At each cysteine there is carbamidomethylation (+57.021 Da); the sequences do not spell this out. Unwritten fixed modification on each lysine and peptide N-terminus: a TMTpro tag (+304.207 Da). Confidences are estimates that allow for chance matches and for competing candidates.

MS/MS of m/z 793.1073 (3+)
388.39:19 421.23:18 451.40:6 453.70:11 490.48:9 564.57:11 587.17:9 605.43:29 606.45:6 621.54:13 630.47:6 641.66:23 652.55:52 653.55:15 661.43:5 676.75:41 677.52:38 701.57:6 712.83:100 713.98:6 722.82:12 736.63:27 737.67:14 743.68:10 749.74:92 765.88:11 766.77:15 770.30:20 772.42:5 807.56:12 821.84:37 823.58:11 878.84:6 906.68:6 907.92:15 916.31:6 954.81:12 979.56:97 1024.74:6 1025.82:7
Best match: TFVPQFQEAAFAN[+0.9840]GKL (prob. 95%)
PTMs: deamidation on N13
Chemical formula: C99[13C]14H171N21[15N]4O30
Error: +1.1 ppm
Backbone bonds with an ion: 10 of 15
Species: Homo sapiens
Neutral mass: 2376.300 Da
Residues the ladder does not order: T1-V3, Q5-F6, Q7-E8, K15-L16
Interpreted peaks: 564.57 (y2) | 621.54 (y3) | 641.66 (b8++) | 652.55 (b3) | 653.55 (b3 isotope) | 712.83 (b10++) | 736.63 (y4) | 737.67 (y4 isotope) | 749.74 (b4) | 807.56 (y5) | 821.84 (b12++) | 907.92 (b14++) | 954.81 (y6) | 1024.74 (b6) | 1025.82 (y7)

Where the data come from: The sample originates from Homo sapiens. The digesting enzyme was trypsin. These are CID spectra acquired on Orbitrap Eclipse. Fragment tolerance: 0.5 m/z.